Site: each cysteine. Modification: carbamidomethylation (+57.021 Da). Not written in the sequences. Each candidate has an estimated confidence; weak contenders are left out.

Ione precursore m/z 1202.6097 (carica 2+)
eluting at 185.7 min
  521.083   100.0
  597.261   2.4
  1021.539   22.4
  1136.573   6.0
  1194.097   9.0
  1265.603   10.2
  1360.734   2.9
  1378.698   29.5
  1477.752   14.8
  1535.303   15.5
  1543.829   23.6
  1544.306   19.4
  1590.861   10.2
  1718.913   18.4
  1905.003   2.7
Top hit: AGDNAASVQLVLEDGSLFKQEGR, probability 90%
Elemental formula: C102H166N30O37
Share of listed intensity explained: 43%
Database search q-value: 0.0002
Source protein: Probable efflux pump periplasmic linker TtgA (ttgA, Q88N30)
Protein's organism: Pseudomonas putida
Observed mass: 2403.205 Da
Peak annotations:
  521.083   100.0 <n/a>
  597.261   2.4 <n/a>
  1021.539   22.4 <y9>
  1136.573   6.0 <y10>
  1194.097   9.0 <precursor-17^2>
  1265.603   10.2 <y11>
  1360.734   2.9 <n/a>
  1378.698   29.5 <y12>
  1477.752   14.8 <y13>
  1535.303   15.5 <n/a>
  1543.829   23.6 <n/a>
  1544.306   19.4 <n/a>
  1590.861   10.2 <y14>
  1718.913   18.4 <y15>
  1905.003   2.7 <y17>

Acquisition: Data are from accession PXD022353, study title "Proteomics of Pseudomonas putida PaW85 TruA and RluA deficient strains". The analysed material came from Pseudomonas putida KT2440. Conditions of this sample: strain: PaW85 (KT2440 isogenic); material: whole cells; genotype: rluA deletion; medium: M9 glucose + casamino acids; time: mid-log phase. Digestion of the proteins employed trypsin. MS/MS acquired on LTQ Orbitrap XL.